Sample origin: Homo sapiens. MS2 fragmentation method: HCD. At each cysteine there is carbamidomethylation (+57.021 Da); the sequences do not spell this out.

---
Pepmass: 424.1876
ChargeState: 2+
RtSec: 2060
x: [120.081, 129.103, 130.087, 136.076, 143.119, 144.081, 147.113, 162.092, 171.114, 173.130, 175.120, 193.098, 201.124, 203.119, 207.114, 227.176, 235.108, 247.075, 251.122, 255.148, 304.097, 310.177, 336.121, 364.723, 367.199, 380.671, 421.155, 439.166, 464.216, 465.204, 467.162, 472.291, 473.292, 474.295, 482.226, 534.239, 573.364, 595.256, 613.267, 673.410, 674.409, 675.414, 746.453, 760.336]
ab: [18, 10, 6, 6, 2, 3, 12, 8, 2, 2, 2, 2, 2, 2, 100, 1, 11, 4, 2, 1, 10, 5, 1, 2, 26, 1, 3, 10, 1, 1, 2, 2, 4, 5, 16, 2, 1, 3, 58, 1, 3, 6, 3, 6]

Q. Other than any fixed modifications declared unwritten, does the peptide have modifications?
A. No.

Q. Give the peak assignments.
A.
| m/z | ion |
|---|---|
| 147.11 | y1 +K |
| 310.18 | y2 +Y |
| 367.20 | y3 +G |
| 482.23 | y4 +D |
| 613.27 | y5 +M |
| 760.34 | y6 +F |
| 380.67 | y6(2+) |
| 235.11 | b2 +SF |
| 129.10 | y1-H2O |
| 130.09 | y1-NH3 |
| 464.22 | y4-H2O |
| 465.20 | y4-NH3 |
| 595.26 | y5-H2O |
| 207.11 | a2 |
| 247.08 | internal MD |
| 304.10 | internal MDG |
| 336.12 | internal DGY |
| 467.16 | internal MDGY |
| 120.08 | immonium F |
| 136.08 | immonium Y |

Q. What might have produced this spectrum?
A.
1. SFMDGYK	secure

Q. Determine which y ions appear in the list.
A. y1, y2, y3, y4, y5 and y6.

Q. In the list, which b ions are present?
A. b2.

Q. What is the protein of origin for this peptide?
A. Tyrosine-protein phosphatase non-receptor type 9 (PTPN9, P43378), residues 361 to 367.

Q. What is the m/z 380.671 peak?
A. Ion y6(2+) is the peak at m/z 380.671: the last 6 residues (FMDGYK), charge 2+.